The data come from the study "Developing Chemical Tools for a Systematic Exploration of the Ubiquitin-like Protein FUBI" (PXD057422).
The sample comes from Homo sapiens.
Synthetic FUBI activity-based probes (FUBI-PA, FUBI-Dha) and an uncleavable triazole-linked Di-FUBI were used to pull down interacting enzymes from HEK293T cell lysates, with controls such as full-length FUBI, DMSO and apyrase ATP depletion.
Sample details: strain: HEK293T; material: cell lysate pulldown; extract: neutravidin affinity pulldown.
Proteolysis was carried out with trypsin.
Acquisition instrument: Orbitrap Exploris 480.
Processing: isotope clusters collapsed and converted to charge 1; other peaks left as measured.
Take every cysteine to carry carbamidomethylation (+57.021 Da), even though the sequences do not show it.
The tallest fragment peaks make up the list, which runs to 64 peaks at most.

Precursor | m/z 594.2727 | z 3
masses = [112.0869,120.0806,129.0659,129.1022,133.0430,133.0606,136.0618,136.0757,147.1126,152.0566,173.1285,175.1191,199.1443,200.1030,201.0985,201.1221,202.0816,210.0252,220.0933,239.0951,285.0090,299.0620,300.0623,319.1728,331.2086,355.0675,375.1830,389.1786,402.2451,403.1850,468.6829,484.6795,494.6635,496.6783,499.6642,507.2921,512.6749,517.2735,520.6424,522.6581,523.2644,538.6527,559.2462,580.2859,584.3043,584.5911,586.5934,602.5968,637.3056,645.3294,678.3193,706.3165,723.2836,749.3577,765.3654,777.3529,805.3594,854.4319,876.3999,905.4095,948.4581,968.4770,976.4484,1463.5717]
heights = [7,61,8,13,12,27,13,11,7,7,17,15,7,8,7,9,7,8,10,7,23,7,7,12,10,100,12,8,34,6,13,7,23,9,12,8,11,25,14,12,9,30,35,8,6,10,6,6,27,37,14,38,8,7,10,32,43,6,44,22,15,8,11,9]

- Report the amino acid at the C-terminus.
  Arginine, symbol R.

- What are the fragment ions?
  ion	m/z
y1 +R	175.1191
y3 +GV	331.2086
y4 +A	402.2451
y5 +D	517.2735
y6 +Q	645.3294
y7 +C	805.3594
y7 2+	403.1850
y8 +A	876.3999
b5	559.2462
b6 +F	706.3165
b7 +A	777.3529
b7 2+	389.1786
b8 +Q	905.4095
b9 +A	976.4484
a6	678.3193
a7	749.3577
a9	948.4581
Imm-R-NH3	112.0869
Imm-F	120.0806
Imm-C(cam)	133.0430

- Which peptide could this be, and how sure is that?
  * SERADFAQACQDAGVR: 0.99

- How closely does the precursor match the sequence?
  m/z (calc) = 594.2726; error = +0.2 ppm.

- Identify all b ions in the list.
  b5, b6, b7, b8 and b9.